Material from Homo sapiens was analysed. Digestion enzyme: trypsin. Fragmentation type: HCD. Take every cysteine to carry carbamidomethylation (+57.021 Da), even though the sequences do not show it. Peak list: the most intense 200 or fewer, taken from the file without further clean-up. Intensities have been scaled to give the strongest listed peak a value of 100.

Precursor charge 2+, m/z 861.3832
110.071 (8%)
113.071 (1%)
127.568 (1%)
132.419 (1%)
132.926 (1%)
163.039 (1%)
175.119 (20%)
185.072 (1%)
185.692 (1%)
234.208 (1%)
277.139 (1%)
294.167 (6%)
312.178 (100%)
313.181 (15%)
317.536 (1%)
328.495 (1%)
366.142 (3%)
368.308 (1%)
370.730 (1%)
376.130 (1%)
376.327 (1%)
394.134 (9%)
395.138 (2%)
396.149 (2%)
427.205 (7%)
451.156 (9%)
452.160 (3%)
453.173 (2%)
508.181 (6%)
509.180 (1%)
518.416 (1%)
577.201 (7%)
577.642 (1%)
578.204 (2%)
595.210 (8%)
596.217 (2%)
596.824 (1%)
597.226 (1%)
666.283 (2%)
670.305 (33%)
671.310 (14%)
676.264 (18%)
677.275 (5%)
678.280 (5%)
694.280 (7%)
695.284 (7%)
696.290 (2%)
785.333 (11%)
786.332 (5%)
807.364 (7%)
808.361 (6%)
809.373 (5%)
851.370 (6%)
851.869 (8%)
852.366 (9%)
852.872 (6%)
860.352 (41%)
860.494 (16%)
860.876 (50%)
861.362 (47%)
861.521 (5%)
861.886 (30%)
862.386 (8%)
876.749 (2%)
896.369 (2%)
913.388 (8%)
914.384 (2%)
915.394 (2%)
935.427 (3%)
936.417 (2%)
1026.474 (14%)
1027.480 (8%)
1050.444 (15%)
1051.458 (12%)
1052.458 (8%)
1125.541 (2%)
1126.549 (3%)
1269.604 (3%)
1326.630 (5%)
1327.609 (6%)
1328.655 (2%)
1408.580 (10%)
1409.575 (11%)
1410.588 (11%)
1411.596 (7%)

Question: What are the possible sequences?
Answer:
- (ac)-ESHGGSVLQDGWDHR (near certain)

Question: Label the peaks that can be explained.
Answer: 110.07 [Imm-H], 175.12 [y1], 294.17 [y2-H2O], 312.18 [y2], 313.18 [y2 M+1], 396.15 [b3], 427.21 [y3], 453.17 [b4], 670.31 [y5], 671.31 [y5 M+1], 678.28 [b7-H2O], 785.33 [y6], 786.33 [y6 M+1], 896.37 [y7-NH3], 913.39 [y7], 914.38 [y7 M+1], 915.39 [y7 M+2], 1026.47 [y8], 1027.48 [y8 M+1], 1125.54 [y9], 1126.55 [y9 M+1], 1269.60 [y11], 1326.63 [y12], 1410.59 [b13], 1411.60 [b13 M+1]